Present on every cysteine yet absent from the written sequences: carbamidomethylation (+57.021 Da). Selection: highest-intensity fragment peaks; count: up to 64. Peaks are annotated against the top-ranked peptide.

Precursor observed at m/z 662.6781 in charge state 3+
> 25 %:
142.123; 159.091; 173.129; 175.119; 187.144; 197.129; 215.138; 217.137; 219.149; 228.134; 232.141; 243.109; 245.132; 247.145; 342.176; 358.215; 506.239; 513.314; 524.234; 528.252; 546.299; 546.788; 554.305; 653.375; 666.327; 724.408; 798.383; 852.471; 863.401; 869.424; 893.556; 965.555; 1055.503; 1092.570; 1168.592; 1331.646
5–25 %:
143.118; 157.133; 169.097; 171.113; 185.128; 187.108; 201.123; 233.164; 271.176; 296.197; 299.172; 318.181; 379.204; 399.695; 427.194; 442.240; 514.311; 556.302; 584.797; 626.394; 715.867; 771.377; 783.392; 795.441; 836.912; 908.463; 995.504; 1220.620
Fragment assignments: y1 +R = 175.119; y5 = 546.299; y7 +HD = 798.383; y7^2 = 399.695; y8 +A = 869.424; y9 +W = 1055.503; y9^2 = 528.252; y10 +L = 1168.592; y10^2 = 584.797; y11 +Y = 1331.646; y11^2 = 666.327; y12^2 +V = 715.867; y14^2 +NQ = 836.912; b2 +IT = 215.138; b5 +VNQ = 556.302; y13-NH3^2 = 771.377; b2-H2O = 197.129; b3-H2O = 296.197; a2 = 187.144; int(VNQ) = 342.176; imm W = 159.091
Potential peptides:
1) ITVNQVYLWAHDNASVR (firm)
Elemental formula: C89H136N26O26 | Theoretical neutral mass: 1985.0119 Da | Mass error: +0.3 ppm | Explained intensity: 40% | Cleavages seen: 10 of 16 | Protein match: Low molecular weight antigen MTB12-like C-terminal domain-containing protein (FRAAL1327, Q0RR36) | Position in protein: 288-304 | Protein's organism: Frankia alni | Neutral mass: 1985.012 Da | Order taken from the database: I1-T2, N4-Q5, H11-D12, N13-V16

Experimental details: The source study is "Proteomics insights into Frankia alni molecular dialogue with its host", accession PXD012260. The biological source of the sample is Frankia alni ACN14a. Sample conditions: strain: ACN14a. Digestion was done with trypsin. The instrument was Q Exactive.